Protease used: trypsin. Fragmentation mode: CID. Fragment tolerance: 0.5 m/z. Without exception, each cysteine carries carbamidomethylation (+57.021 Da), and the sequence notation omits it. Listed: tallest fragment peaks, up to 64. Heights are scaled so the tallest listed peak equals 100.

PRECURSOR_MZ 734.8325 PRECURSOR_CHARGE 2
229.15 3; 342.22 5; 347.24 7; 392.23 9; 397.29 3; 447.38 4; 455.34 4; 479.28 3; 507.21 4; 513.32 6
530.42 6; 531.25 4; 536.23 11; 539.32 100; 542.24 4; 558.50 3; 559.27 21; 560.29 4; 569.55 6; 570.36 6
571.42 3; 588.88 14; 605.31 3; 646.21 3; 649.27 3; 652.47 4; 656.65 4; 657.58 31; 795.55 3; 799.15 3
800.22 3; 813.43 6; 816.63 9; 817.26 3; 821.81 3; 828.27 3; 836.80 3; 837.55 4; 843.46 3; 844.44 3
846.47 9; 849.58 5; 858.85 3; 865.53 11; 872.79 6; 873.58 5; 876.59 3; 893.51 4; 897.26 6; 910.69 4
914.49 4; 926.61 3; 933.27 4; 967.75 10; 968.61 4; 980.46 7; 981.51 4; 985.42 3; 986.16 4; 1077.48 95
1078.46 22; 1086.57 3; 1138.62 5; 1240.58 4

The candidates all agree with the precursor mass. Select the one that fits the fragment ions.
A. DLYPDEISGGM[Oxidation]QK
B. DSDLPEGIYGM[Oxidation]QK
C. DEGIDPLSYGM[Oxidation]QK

Candidate A: DLYPDEISGGM[Oxidation]QK.

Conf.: almost certain, 99%
Assignments: y_10++ 539.32, y_10 1077.48, y_10 iso1 1078.46, y_8 865.53, y_5 536.23, b_7 846.47, b_3 392.23, y_9 980.46, y_11 1240.58, y_9 iso1 981.51, y_4 479.28, y_6-H2O 605.31, b_2 229.15